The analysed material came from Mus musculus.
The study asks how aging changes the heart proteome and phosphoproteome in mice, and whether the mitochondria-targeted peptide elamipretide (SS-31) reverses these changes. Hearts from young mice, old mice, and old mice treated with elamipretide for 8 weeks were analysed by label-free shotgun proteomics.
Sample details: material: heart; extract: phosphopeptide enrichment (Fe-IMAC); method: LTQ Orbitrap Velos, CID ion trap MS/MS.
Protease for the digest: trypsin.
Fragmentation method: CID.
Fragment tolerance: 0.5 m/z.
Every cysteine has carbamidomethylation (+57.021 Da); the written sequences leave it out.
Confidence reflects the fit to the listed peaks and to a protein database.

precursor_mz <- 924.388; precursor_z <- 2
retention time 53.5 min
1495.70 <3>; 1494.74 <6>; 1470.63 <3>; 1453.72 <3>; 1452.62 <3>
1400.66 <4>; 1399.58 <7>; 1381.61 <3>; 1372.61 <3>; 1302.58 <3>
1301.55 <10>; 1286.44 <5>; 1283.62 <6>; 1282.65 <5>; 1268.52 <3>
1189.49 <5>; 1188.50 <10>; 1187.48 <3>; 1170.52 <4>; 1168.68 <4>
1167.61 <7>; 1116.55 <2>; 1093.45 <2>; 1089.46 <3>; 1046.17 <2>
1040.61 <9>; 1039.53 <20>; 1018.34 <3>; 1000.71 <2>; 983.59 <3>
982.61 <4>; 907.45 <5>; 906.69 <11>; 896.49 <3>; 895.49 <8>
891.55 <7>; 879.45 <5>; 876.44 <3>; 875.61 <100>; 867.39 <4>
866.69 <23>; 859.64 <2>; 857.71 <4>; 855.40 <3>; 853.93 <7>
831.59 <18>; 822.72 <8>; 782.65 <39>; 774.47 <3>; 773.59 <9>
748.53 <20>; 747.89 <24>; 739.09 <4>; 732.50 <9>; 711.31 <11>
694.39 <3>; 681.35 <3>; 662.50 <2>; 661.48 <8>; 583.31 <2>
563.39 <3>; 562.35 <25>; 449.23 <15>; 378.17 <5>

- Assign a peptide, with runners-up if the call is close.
  1. DAS(ph)PDDQGSYAVIAGSSK: 0.99

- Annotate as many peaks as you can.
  [(875.61, "precursor-H3PO4(2+)"), (782.65, "y16-H3PO4(2+)"), (562.35, "y6"), (747.89, "y15(2+)"), (1039.53, "y11"), (831.59, "y16(2+)"), (449.23, "y5"), (711.31, "b7-H3PO4"), (1301.55, "b13-H3PO4"), (1188.50, "b12-H3PO4"), (732.50, "y8"), (1040.61, "y11 M+1"), (661.48, "y7"), (895.49, "y9"), (1167.61, "y12"), (1399.58, "b13"), (1494.74, "y15"), (1286.44, "b12"), (1189.49, "b12-H3PO4 M+1"), (1282.65, "y13"), (378.17, "y4"), (1168.68, "y12 M+1"), (982.61, "y10"), (1400.66, "b13 M+1"), (1268.52, "b12-H2O"), (1470.63, "b14"), (896.49, "y9 M+1"), (1452.62, "b14-H2O"), (1302.58, "b13-H3PO4 M+1"), (1495.70, "y15 M+1"), (983.59, "y10 M+1"), (563.39, "y6 M+1"), (1187.48, "b11"), (1381.61, "b13-H2O"), (1089.46, "b11-H3PO4"), (1018.34, "b10-H3PO4"), (855.40, "b9-H3PO4"), (681.35, "b6"), (1372.61, "b14-H3PO4"), (583.31, "b6-H3PO4"), (662.50, "y7 M+1")]